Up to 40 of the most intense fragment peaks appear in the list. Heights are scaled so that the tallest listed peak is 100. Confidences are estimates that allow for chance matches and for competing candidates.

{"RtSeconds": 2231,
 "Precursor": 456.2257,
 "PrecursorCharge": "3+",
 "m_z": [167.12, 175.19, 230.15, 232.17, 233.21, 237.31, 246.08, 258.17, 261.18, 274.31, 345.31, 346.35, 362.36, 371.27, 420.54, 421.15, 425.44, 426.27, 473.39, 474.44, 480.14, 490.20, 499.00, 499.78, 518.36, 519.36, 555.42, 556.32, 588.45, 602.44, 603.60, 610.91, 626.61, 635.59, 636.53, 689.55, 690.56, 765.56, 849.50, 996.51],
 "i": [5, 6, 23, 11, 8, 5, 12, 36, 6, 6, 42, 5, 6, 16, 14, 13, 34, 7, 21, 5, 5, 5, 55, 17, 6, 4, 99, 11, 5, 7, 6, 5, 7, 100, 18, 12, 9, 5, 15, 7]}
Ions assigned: 175.19 y1 +R, 232.17 y2 +G, 345.31 y3 +L, 473.39 y4 +K, 237.31 y4^2, 602.44 y5 +E, 689.55 y6 +S, 849.50 y7 +C[+57.0215], 425.44 y7^2, 996.51 y8 +F, 499.00 y8^2, 555.42 y9^2 +I, 635.59 y10^2 +C[+57.0215], 258.17 b2 +PC[+57.0215], 371.27 b3 +I, 518.36 b4 +F, 230.15 a2, 474.44 y4 M+1
Hits:
  PC[+57.0215]IFC[+57.0215]SEKLGR (confidence 99%)
Mods: carbamidomethylation on C2 and carbamidomethylation on C5
Theoretical neutral mass: 1365.6533 Da
Mass error: +1.4 ppm
Backbone bonds with an ion: 10 of 10

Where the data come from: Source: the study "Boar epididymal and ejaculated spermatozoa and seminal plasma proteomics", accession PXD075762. The analysed material came from Sus scrofa domesticus. Sample details: strain: Pietrain; material: ejaculated spermatozoa; health: mature fertile; fraction: gel band 19; extract: SDS extraction, SDS-PAGE in-gel tryptic digest. Digested with trypsin. Peptides were fragmented with CID and the spectra were recorded on LTQ Orbitrap Velos. Expect fragment mass errors of up to 0.5 m/z.